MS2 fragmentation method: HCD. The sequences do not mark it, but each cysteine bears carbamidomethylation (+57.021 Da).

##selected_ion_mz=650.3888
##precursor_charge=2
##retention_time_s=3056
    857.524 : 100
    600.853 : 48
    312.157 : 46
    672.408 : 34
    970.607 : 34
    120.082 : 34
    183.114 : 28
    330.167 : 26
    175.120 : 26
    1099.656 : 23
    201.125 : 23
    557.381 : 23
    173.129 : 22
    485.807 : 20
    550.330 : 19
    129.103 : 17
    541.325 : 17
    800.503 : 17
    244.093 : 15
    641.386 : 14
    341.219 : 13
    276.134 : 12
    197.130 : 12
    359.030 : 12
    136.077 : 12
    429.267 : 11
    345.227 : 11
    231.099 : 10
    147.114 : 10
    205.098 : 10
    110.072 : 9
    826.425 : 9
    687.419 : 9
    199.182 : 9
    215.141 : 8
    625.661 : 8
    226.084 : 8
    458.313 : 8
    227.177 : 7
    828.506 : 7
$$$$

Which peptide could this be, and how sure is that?
VTEIGKDVIGLR
Confidence: 99%
Next best: nothing close

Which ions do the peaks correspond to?
173.13 -> a2+, 175.12 -> y1+, 183.11 -> b2-H2O+, 201.13 -> b2+, 231.10 -> internal-TE, 312.16 -> b3-H2O+, 330.17 -> b3+, 345.23 -> y3+, 429.27 -> y8++, 458.31 -> y4+, 485.81 -> y9++, 541.33 -> y10-H2O++, 550.33 -> y10++, 557.38 -> y5+, 600.85 -> y11++, 641.39 -> precursor-H2O++, 672.41 -> y6+, 800.50 -> y7+, 857.52 -> y8+, 970.61 -> y9+, 1099.66 -> y10+

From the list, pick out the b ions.
b2 and b3.

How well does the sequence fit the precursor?
m/z (calc) = 650.3852; error = +5.6 ppm.